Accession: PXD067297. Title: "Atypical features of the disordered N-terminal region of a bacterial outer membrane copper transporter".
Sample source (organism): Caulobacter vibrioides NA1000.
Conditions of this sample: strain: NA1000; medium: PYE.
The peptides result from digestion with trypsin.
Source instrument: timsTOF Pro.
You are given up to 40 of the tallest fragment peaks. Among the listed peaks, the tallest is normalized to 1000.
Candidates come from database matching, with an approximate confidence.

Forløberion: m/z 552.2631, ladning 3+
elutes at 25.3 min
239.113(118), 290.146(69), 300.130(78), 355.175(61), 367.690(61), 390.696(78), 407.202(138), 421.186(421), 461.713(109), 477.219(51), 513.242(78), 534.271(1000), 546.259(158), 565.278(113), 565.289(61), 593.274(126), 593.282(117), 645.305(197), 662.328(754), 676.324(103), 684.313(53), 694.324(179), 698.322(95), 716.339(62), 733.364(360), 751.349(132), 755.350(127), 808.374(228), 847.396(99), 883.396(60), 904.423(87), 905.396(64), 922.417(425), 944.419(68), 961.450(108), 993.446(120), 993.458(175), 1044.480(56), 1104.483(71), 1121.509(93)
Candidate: THPAWTGGNAQLMDR
Probability: 99%
Other contenders: none
Modified residues: none; Formula: C70H107N23O22S; Calculated mass: 1653.7682 Da; Matched intensity: 87%; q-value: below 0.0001; Taxon: Caulobacter vibrioides; Order not shown by the fragments: T1-H2, P3-A4, D14-R15
Labelled peaks: 290.15 is y2, 421.19 is y3, 534.27 is y4, 662.33 is y5, 733.36 is y6, 847.40 is y7, 904.42 is y8, 961.45 is y9, 239.11 is b2, 407.20 is b4, 593.28 is b5, 694.32 is b6, 751.35 is b7, 808.37 is b8, 922.42 is b9, 461.71 is b9 2+, 993.46 is b10, 1121.51 is b11, 645.31 is y5-NH3, 716.34 is y6-NH3, 944.42 is y9-NH3, 1044.48 is y10-H2O, 676.32 is b6-H2O, 905.40 is b9-NH3, 1104.48 is b11-NH3, 565.29 is a5, 546.26 is parent-H2O 3+, 300.13 is int GGNA, 355.18 is int PAW, 513.24 is int PAWTG